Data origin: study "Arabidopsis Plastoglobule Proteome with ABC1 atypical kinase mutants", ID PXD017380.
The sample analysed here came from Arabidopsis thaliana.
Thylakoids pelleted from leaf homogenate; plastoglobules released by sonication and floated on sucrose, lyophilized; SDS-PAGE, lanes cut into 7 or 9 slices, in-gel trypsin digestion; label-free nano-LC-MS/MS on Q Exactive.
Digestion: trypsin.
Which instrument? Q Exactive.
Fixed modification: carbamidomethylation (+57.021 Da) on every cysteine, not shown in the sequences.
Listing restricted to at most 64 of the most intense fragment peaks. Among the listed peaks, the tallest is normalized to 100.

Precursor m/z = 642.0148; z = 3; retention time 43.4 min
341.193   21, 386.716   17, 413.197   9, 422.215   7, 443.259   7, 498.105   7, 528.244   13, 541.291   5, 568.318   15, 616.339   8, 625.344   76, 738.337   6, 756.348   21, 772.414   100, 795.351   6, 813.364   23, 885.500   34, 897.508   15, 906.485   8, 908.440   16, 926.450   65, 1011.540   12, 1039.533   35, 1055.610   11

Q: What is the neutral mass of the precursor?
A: Multiplying (m/z − 1.00728) by 3 gives a neutral mass of 1923.023 Da.

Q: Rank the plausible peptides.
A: IPSDLDDLGLLFGGGLHGK, 98%

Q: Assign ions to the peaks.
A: y3 = 341.19, y8 2+ = 386.72, b4 = 413.20, y9 2+ = 443.26, y6 = 568.32, y7 = 625.34, b7-H2O = 738.34, b7 = 756.35, y8 = 772.41, y9 = 885.50, b9-H2O = 908.44, b9 = 926.45, a10 = 1011.54, b10 = 1039.53, y11 = 1055.61